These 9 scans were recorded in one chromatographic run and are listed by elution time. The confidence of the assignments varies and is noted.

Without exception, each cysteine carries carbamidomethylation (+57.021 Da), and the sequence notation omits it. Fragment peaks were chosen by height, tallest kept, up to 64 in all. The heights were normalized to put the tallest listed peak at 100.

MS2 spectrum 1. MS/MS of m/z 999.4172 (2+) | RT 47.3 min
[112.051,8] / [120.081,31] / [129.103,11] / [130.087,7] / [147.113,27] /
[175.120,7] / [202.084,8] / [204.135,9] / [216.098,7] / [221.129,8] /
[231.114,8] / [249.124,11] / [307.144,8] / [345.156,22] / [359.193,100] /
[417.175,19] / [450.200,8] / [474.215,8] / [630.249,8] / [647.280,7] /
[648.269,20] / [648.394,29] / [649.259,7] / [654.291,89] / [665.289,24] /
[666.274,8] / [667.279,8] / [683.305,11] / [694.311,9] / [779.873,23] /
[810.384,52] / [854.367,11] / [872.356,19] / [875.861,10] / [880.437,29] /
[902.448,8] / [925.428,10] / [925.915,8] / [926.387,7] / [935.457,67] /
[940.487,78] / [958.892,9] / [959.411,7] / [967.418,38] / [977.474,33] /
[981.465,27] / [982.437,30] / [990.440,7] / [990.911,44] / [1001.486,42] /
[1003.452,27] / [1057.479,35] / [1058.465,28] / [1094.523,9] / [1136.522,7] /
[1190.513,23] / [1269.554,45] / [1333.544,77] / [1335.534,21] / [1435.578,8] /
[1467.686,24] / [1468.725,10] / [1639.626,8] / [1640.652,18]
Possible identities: {"FTNSNTPNSYNHM(ox)DPDK": "90%"}
Annotated peaks: 147.11 y1 | 359.19 y3 | 474.22 y4 | 872.36 y7 | 1333.54 y11 | 667.28 y11^2+ | 249.12 b2 | 450.20 b4 | 665.29 b6 | 1639.63 b14 | 129.10 y1-H2O | 130.09 y1-NH3 | 694.31 y6-CH4SO | 1269.55 y11-CH4SO | 231.11 b2-H2O | 345.16 b3-H2O | 647.28 b6-H2O | 648.27 b6-NH3 | 221.13 a2 | 967.42 precursor-CH4SO^2+ | 990.91 precursor-NH3^2+ | 417.18 int(TNSN) | 120.08 imm. F

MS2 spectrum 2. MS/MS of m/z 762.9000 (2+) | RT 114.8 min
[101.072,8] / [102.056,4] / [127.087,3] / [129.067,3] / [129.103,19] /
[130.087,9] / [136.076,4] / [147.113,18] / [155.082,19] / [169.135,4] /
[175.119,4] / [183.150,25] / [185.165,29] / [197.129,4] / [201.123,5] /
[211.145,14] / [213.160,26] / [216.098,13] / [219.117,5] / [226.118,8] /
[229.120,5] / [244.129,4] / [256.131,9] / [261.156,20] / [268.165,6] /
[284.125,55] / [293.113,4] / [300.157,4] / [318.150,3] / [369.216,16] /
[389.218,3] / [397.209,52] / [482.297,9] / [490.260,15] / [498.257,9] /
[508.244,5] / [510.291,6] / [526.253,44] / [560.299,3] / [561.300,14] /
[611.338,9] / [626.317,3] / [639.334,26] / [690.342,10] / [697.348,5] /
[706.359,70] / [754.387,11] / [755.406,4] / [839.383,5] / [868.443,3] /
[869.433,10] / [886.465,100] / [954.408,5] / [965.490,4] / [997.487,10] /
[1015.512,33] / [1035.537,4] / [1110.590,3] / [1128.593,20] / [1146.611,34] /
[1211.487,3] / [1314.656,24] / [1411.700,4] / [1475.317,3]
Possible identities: {"LPGELEPVQ(deam)ATQNK": "99%"}
Annotated peaks: 147.11 y1 | 261.16 y2 | 389.22 y3 | 490.26 y4 | 561.30 y5 | 690.34 y6 | 886.47 y8 | 1015.51 y9 | 1128.59 y10 | 1314.66 y12 | 1411.70 y13 | 706.36 y13^2+ | 211.15 b2 | 268.17 b3 | 397.21 b4 | 510.29 b5 | 639.33 b6 | 1035.54 b10 | 129.10 y1-H2O | 130.09 y1-NH3 | 244.13 y2-NH3 | 869.43 y8-NH3 | 997.49 y9-H2O | 1110.59 y10-H2O | 697.35 y13-H2O^2+ | 183.15 a2 | 369.22 a4 | 482.30 a5 | 611.34 a6 | 754.39 precursor-NH3^2+ | 127.09 int(PG-CO) | 155.08 int(PG) | 169.14 int(PV-CO) | 197.13 int(PV) | 201.12 int(VQ(deam)-CO) | 229.12 int(VQ(deam)) | 284.13 int(PGE) | 300.16 int(GEL) | 498.26 int(PVQ(deam)AT) | 526.25 int(PGELE) | 626.32 int(PVQ(deam)ATQ) | 101.07 imm. Q | 102.06 imm. E

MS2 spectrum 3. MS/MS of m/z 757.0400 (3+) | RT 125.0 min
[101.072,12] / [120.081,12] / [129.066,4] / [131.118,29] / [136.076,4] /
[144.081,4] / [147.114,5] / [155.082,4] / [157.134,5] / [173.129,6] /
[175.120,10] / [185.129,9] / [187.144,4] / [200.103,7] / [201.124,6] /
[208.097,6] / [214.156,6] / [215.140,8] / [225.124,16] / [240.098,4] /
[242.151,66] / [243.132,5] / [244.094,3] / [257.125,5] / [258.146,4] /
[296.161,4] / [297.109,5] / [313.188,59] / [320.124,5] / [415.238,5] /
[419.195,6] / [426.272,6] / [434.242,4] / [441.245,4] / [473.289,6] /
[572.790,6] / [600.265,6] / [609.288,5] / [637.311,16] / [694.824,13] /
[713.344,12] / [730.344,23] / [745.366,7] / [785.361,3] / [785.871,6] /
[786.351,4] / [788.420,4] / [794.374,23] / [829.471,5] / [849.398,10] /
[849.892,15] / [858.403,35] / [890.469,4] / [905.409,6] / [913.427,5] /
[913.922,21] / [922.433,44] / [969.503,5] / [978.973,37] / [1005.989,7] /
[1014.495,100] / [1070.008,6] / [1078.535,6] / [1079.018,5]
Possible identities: {"IQALQQQADEAEDRAQ(deam)GLQR": "85%", "IQALQQQADEAEDRAQGLQ(deam)R": "10%"}
Annotated peaks for the leading candidate: 175.12 y1 | 473.29 y4 | 829.47 y7 | 415.24 y7^2+ | 572.79 y10^2+ | 637.31 y11^2+ | 694.82 y12^2+ | 730.34 y13^2+ | 794.37 y14^2+ | 858.40 y15^2+ | 922.43 y16^2+ | 978.97 y17^2+ | 1014.50 y18^2+ | 242.15 b2 | 313.19 b3 | 426.27 b4 | 785.36 y14-H2O^2+ | 849.40 y15-H2O^2+ | 849.89 y15-NH3^2+ | 913.43 y16-H2O^2+ | 913.92 y16-NH3^2+ | 1005.99 y18-NH3^2+ | 1070.01 y19-NH3^2+ | 225.12 b2-NH3 | 296.16 b3-NH3 | 214.16 a2 | 157.13 int(AL-CO) | 185.13 int(AL) | 200.10 int(QA) | 257.13 int(QQ) | 441.25 int(QALQ) | 101.07 imm. Q

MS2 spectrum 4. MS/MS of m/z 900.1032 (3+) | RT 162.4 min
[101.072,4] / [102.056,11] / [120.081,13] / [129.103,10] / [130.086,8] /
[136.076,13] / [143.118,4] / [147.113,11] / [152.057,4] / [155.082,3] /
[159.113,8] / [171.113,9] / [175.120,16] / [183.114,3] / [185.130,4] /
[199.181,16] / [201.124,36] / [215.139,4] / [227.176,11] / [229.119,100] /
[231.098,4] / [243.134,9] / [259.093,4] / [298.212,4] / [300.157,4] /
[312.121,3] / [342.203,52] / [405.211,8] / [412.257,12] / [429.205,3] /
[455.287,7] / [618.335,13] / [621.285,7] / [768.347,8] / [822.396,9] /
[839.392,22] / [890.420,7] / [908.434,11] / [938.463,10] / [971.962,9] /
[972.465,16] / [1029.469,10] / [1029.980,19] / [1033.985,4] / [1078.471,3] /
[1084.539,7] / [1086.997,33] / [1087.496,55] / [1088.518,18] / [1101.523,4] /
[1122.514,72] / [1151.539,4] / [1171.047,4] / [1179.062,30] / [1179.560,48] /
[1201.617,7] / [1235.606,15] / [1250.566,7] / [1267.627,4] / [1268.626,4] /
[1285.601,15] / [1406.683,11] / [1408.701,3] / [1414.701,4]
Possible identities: {"VEIIANDQGN(deam)RTTPSYVAFTDTER": "65%", "VEILANDQGN(deam)RTTPSYVAFTDTER": "30%"}
Annotated peaks for the leading candidate: 175.12 y1 | 405.21 y3 | 621.29 y5 | 768.35 y6 | 839.39 y7 | 938.46 y8 | 1101.52 y9 | 1285.60 y11 | 822.40 y14^2+ | 908.43 y16^2+ | 972.47 y17^2+ | 1029.98 y18^2+ | 1087.00 y19^2+ | 1122.51 y20^2+ | 1179.06 y21^2+ | 1235.61 y22^2+ | 229.12 b2 | 342.20 b3 | 455.29 b4 | 1078.47 y19-NH3^2+ | 201.12 a2 | 143.12 int(VA-CO) | 171.11 int(VA) | 185.13 int(IA) | 199.18 int(II-CO) | 215.14 int(EI-CO) | 227.18 int(II) | 231.10 int(TE) | 243.13 int(EI) | 298.21 int(IIA) | 300.16 int(TTP) | 412.26 int(IIAN) | 101.07 imm. Q | 102.06 imm. E | 120.08 imm. F | 136.08 imm. Y | 1087.50 y19^2+ M+1 | 1179.56 y21^2+ M+1

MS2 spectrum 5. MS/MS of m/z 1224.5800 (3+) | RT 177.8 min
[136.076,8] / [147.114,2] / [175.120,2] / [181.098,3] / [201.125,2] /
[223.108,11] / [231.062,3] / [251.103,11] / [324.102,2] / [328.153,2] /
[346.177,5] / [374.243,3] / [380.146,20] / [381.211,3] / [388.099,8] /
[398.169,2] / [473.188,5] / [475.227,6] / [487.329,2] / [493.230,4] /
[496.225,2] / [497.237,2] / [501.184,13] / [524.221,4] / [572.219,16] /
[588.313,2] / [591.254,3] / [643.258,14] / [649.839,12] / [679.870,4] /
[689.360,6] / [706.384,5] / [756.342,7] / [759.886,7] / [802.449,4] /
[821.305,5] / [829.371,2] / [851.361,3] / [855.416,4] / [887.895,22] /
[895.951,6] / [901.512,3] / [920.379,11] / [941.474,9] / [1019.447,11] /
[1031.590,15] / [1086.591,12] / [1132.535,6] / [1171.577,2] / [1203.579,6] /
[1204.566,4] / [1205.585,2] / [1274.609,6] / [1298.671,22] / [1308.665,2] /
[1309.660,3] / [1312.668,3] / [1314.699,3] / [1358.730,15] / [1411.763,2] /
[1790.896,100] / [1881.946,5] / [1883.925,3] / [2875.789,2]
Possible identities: {"LDSEQEMAMAASSSSVEKSYELPDGQVITIGNER": "90%"}
Annotated peaks: 175.12 y1 | 475.23 y4 | 588.31 y5 | 689.36 y6 | 802.45 y7 | 901.51 y8 | 1086.59 y10 | 1298.67 y12 | 649.84 y12^2+ | 1411.76 y13 | 706.38 y13^2+ | 1790.90 y16 | 895.95 y16^2+ | 201.13 a2 | 223.11 int(SY-CO) | 251.10 int(SY) | 380.15 int(SYE) | 398.17 int(PDGQ) | 493.23 int(SYEL) | 497.24 int(PDGQV) | 136.08 imm. Y

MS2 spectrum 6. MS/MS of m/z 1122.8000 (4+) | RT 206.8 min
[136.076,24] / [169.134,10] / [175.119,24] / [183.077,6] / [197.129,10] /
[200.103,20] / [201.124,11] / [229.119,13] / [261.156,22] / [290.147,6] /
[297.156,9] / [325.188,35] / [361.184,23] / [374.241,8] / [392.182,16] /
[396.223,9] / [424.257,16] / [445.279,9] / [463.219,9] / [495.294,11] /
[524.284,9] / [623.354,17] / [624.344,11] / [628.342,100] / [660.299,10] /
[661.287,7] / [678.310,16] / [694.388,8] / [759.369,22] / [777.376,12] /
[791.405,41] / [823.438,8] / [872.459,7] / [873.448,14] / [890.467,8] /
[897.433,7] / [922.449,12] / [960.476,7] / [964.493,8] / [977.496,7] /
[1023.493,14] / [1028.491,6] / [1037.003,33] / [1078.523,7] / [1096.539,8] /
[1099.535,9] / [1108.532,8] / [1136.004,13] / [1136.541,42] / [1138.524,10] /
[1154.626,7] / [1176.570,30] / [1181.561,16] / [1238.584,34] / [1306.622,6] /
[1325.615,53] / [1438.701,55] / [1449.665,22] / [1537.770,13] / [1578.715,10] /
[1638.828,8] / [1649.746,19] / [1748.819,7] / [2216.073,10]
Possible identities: {"(ac)-IHETTYNSIMKCDIDIRKDLYANNVLSGGTTMYPGIADR": "90%"}
Annotated peaks: 175.12 y1 | 290.15 y2 | 361.18 y3 | 628.34 y6 | 791.41 y7 | 922.45 y8 | 1023.49 y9 | 1181.56 y11 | 1238.58 y12 | 1325.62 y13 | 1438.70 y14 | 1537.77 y15 | 392.18 int(DLY) | 463.22 int(DLYA) | 136.08 imm. Y

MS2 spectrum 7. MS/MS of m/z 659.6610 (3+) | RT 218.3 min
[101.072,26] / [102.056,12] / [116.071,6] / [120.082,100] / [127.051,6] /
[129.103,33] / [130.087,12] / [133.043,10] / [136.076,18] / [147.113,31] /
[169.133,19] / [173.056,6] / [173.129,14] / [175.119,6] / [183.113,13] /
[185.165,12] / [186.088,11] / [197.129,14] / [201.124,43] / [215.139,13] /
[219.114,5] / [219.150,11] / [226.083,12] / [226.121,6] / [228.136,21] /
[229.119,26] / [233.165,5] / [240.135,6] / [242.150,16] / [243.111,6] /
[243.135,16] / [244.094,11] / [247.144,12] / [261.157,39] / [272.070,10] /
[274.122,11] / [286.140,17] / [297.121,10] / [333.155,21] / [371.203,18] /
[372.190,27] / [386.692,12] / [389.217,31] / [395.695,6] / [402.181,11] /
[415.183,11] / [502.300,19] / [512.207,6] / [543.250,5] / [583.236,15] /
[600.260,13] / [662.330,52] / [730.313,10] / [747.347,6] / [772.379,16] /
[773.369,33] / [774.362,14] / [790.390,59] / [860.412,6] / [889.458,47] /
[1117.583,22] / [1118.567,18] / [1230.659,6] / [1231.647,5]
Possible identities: {"GDLENAFLN(deam)LVQCIQNK": "99%"}
Annotated peaks: 147.11 y1 | 261.16 y2 | 389.22 y3 | 502.30 y4 | 662.33 y5 | 790.39 y6 | 395.70 y6^2+ | 889.46 y7 | 1230.66 y10 | 173.06 b2 | 286.14 b3 | 415.18 b4 | 600.26 b6 | 860.41 b8 | 129.10 y1-H2O | 130.09 y1-NH3 | 371.20 y3-H2O | 372.19 y3-NH3 | 773.37 y6-NH3 | 583.24 b6-NH3 | 730.31 b7-NH3 | 186.09 int(NA) | 201.12 int(DL-CO) | 215.14 int(LE-CO) | 219.11 int(AF) | 226.08 int(EN-H2O) | 228.14 int(VQ) | 229.12 int(DL) | 242.15 int(IQ) | 243.11 int(QN) | 243.14 int(LE) | 244.09 int(EN) | 274.12 int(CI) | 333.16 int(NAF) | 402.18 int(QCI) | 101.07 imm. Q | 102.06 imm. E | 120.08 imm. F | 133.04 imm. C(cam)

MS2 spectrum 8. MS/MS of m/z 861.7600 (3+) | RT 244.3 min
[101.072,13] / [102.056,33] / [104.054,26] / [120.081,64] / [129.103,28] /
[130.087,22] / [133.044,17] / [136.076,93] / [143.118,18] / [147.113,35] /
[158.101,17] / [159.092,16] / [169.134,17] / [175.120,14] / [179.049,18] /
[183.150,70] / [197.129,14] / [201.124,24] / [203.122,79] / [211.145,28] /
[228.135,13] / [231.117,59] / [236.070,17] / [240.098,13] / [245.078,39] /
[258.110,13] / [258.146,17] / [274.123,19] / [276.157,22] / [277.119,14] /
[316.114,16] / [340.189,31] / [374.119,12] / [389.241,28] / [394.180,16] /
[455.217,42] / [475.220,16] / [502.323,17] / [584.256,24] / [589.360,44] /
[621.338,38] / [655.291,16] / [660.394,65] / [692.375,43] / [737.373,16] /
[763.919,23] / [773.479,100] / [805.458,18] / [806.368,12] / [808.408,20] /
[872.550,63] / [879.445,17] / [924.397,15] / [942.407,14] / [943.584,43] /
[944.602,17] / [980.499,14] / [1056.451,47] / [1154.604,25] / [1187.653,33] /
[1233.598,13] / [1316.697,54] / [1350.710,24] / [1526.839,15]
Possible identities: {"MVYSTCSLNPIEDEAVIASLLEK via the M+1 peak": "85%"}
Annotated peaks: 147.11 y1 | 276.16 y2 | 389.24 y3 | 502.32 y4 | 589.36 y5 | 660.39 y6 | 773.48 y7 | 872.55 y8 | 943.58 y9 | 1187.65 y11 | 1316.70 y12 | 1526.84 y14 | 763.92 y14^2+ | 231.12 b2 | 394.18 b3 | 942.41 b8 | 1056.45 b9 | 129.10 y1-H2O | 130.09 y1-NH3 | 258.15 y2-H2O | 924.40 b8-H2O | 203.12 a2 | 183.15 int(PI-CO) | 201.12 int(SL) | 211.15 int(PI) | 228.14 int(LN) | 245.08 int(ED) | 316.11 int(DEA) | 340.19 int(PIE) | 374.12 int(EDE) | 455.22 int(PIED) | 584.26 int(PIEDE) | 655.29 int(PIEDEA) | 102.06 imm. E | 104.05 imm. M | 133.04 imm. C(cam) | 136.08 imm. Y

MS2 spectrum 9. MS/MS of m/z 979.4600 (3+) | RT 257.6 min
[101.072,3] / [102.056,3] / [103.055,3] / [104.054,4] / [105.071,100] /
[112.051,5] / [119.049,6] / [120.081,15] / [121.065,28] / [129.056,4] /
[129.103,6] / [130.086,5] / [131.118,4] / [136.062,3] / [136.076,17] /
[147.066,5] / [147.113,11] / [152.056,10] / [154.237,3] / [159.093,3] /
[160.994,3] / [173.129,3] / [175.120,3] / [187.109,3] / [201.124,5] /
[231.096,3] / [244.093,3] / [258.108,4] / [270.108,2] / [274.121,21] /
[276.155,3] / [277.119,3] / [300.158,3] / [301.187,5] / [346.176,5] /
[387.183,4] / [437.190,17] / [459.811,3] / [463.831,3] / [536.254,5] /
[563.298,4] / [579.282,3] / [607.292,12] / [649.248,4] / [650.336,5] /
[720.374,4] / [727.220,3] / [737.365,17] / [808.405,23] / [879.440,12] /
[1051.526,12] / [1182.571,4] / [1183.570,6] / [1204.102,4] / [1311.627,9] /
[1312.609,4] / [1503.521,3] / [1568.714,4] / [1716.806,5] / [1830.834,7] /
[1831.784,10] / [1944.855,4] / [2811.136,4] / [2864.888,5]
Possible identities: {"KEKLCYVALDFEQ(deam)EMATAASSSSLEK": "60%", "KEKLCYVALDFEQEMATAASSSSLEK via the M+1 peak": "25%"}
Annotated peaks for the leading candidate: 147.11 y1 | 276.16 y2 | 563.30 y5 | 650.34 y6 | 737.37 y7 | 808.41 y8 | 879.44 y9 | 1051.53 y11 | 1182.57 y12 | 1311.63 y13 | 1831.78 y17 | 1944.86 y18 | 129.10 y1-H2O | 130.09 y1-NH3 | 536.25 int(LCYV) | 102.06 imm. E | 104.05 imm. M | 120.08 imm. F | 136.08 imm. Y | 1183.57 y12 M+1

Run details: Origin (species): Homo sapiens. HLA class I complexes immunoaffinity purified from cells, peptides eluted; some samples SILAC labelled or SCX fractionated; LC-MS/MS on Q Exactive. Sample conditions: material: cells; extract: HLA class I bound peptides (immunoprecipitation); fraction: SCX fraction 1. Which fragmentation method? HCD.